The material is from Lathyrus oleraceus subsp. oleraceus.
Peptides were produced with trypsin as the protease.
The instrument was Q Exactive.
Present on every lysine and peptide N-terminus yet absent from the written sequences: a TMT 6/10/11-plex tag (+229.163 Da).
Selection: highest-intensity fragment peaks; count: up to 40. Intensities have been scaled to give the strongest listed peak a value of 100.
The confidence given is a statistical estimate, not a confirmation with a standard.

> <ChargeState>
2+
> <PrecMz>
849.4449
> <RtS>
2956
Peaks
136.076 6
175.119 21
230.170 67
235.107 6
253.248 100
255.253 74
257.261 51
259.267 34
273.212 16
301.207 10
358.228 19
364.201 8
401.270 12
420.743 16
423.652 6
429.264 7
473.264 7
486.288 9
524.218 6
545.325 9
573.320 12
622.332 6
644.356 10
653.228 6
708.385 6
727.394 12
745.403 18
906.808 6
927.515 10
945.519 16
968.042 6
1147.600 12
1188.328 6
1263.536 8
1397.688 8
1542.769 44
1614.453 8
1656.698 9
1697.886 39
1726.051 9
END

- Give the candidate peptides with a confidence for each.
  1) AGAGSATLSMAYAAAR 0.99

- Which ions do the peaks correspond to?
  175.119: y1; 622.332: y6; 1397.688: y15; 301.207: b1; 358.228: b2; 429.264: b3; 486.288: b4; 573.320: b5; 644.356: b6; 745.403: b7; 945.519: b9; 1147.600: b11; 727.394: b7-H2O; 927.515: b9-H2O; 273.212: a1; 401.270: a3; 545.325: a5; 1697.886: prec; 136.076: Imm-Y; 230.170: cleaved tag

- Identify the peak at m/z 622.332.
  The signal at m/z 622.332 corresponds to y6, namely the last 6 residues (AYAAAR), charge 1+.

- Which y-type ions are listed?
  y1, y6 and y15.